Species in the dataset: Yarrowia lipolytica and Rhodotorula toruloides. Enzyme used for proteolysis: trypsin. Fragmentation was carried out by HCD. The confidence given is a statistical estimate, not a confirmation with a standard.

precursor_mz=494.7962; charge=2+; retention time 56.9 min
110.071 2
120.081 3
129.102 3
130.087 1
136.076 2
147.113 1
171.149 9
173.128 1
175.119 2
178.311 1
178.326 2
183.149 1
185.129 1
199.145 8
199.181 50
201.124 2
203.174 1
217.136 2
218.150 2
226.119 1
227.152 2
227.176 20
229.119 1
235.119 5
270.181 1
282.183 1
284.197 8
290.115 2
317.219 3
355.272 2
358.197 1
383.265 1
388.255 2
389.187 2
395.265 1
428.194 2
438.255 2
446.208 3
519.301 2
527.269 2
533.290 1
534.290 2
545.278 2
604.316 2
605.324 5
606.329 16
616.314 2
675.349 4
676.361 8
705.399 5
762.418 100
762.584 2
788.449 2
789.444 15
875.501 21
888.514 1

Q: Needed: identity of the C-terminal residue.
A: Lysine, K.

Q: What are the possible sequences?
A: ILGVSMAVAK 0.99

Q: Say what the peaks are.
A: 129.10 [y1-18] | 130.09 [y1-17] | 147.11 [y1] | 199.18 [a2] | 201.12 [y2-17] | 218.15 [y2] | 227.18 [b2] | 270.18 [internal LGV] | 284.20 [b3] | 290.12 [internal SMA] | 317.22 [y3] | 355.27 [a4] | 383.27 [b4] | 388.26 [y4] | 389.19 [internal VSMA] | 438.26 [y9(2+)] | 519.30 [y5] | 606.33 [y6] | 705.40 [y7] | 762.42 [y8] | 875.50 [y9]

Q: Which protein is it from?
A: phosphopyruvate hydratase (AAT19DRAFT_9037, A0A2T0AIZ8, Rhodotorula toruloides), residues 138 to 147; the same sequence is also encoded elsewhere (other genes: 2).